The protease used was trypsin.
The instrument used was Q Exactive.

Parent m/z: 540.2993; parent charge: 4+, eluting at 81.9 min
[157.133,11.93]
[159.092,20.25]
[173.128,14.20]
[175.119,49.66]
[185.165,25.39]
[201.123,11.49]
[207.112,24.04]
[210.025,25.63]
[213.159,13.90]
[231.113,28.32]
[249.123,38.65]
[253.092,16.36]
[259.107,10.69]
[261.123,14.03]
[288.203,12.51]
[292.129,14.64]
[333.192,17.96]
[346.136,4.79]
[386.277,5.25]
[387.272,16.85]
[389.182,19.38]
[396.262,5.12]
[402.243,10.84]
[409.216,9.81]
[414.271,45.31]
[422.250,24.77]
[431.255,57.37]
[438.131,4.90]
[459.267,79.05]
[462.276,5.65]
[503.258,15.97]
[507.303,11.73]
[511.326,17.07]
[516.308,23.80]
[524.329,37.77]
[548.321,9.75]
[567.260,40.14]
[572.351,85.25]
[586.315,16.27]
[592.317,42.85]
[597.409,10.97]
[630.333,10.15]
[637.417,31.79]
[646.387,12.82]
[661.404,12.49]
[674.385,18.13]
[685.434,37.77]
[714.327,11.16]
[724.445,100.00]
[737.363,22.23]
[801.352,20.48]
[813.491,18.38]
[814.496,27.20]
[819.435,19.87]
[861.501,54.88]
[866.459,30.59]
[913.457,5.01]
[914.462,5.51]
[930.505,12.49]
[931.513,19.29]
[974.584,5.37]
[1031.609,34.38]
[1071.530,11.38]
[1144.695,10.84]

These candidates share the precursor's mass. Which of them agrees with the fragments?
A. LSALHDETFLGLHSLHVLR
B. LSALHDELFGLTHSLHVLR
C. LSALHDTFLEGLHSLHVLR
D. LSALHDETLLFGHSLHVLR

The answer is A.

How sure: near certain, 99%
Explained peaks: 173.128 a2+, 175.119 y1+, 201.123 b2+, 288.203 y2+, 387.272 y3+, 409.216 internal-SALH, 422.250 y7-H2O++, 431.255 y7++, 507.303 y4-NH3+, 516.308 y9++, 524.329 y4+, 637.417 y5+, 646.387 y11++, 724.445 y6+, 861.501 y7+, 974.584 y8+, 1031.609 y9+, 1144.695 y10+
Likely co-fragmented peptide: KTAIPYQQLLGLNR/3 at m/z 538.98, with 402.243 y3+, 414.271 b4+, 459.267 y4+, 511.326 b5+, 572.351 y5+, 674.385 b6+, 685.434 y6+, 813.491 y7+, 930.505 b8+